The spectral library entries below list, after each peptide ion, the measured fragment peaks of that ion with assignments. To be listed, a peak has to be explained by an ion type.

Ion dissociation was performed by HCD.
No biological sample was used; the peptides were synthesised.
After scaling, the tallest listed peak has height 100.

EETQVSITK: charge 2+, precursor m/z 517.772
129.102=1% [y1-18]
130.086=1% [y1-17]
147.113=11% [y1]
212.103=3% [TQ-18 internal]
230.114=12% [TQ internal]
230.150=1% [y2-18]
231.097=8% [a2]
241.082=12% [b2-18]
248.161=27% [y2]
259.093=16% [b2]
329.202=2% [y6-18^2+]
338.206=6% [y6^2+]
341.146=5% [ETQ-18 internal]
342.129=14% [b3-18]
359.156=6% [ETQ internal]
360.139=2% [b3]
361.245=10% [y3]
379.724=2% [y7-18^2+]
380.217=14% [y7-17^2+]
388.729=37% [y7^2+]
430.268=1% [y4-18]
448.277=100% [y4]
453.252=1% [y8^2+]
470.188=37% [b4-18]
488.198=2% [b4]
508.767=32% [precursor-18^2+]
547.345=57% [y5]
569.257=32% [b5-18]
587.267=3% [b5]
656.289=5% [b6-18]
658.378=4% [y6-17]
675.404=18% [y6]
759.427=2% [y7-17]
769.375=1% [b7-18]
776.452=35% [y7]
870.422=3% [b8-18]
905.494=1% [y8]
ID confidence: secure

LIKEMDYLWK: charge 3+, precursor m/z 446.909
129.102=20% [y1-18]
130.086=4% [y1-17]
136.076=12% [Imm-Y]
147.113=11% [y1]
159.092=5% [Imm-W]
199.180=38% [a2]
227.174=12% [b2]
305.174=5% [y4^2+]
316.166=4% [y2-17]
333.192=15% [y2]
365.695=13% [b6^2+]
429.251=5% [y3-17]
440.904=16% [precursor-18^3+]
504.212=6% [KEMD internal]
547.771=4% [y8-18^2+]
548.264=11% [y8-17^2+]
556.776=100% [y8^2+]
604.317=4% [y9-18^2+]
609.340=17% [y4]
613.318=73% [y9^2+]
724.365=10% [y5]
730.375=9% [b6]
855.409=4% [y6]
893.441=6% [b7]
984.458=9% [y7]
ID confidence: secure